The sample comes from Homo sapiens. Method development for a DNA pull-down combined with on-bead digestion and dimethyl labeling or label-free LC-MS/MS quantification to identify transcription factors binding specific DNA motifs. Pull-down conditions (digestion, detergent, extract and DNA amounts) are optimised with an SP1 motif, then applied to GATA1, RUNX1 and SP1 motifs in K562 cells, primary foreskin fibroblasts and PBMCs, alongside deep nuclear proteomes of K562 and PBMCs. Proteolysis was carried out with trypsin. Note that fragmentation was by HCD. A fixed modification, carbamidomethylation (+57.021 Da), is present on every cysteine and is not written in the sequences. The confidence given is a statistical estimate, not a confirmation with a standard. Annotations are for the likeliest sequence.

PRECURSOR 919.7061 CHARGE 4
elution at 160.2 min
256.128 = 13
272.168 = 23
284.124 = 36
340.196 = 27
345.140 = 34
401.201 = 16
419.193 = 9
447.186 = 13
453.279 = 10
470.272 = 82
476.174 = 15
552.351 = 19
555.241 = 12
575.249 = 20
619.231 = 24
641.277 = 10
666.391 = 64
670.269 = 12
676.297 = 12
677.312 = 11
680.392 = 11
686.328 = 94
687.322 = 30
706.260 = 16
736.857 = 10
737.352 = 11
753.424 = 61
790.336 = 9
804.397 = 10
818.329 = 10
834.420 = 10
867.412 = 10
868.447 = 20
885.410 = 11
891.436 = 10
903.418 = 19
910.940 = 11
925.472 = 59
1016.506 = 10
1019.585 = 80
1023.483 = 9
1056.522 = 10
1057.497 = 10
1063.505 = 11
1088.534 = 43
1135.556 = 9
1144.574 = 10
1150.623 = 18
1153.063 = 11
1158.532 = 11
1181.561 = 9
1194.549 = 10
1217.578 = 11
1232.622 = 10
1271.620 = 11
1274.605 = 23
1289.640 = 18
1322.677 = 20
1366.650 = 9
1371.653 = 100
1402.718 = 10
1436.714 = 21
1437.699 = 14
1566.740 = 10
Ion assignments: 272.168 y2, 470.272 y4, 666.391 y6, 753.424 y7, 868.447 y8, 925.472 y9, 1088.534 y10, 1217.578 y11, 1274.605 y12, 1371.653 y13, 686.328 y13(2+), 736.857 y14(2+), 345.140 b3, 476.174 b4, 575.249 b5, 676.297 b6, 790.336 b8, 903.418 b9, 1016.506 b10, 1153.063 b23(2+), 885.410 b9-H2O, 1144.574 b23-NH3(2+), 256.128 int. TPG, 284.124 int. PGE, 447.186 int. PGEY, 619.231 int. PGEYGD
Peptide: SQEMVTGGILGPGNHLLDSPSLTPGEYGDSPVPTPR, probability 0.99
Formula: C159H251N43O55S
Theoretical neutral mass: 3674.7886 Da
Precursor mass error: +1.8 ppm
Cleavages seen: 18 of 35
Protein: Chromodomain-helicase-DNA-binding protein 8 (CHD8, Q9HCK8)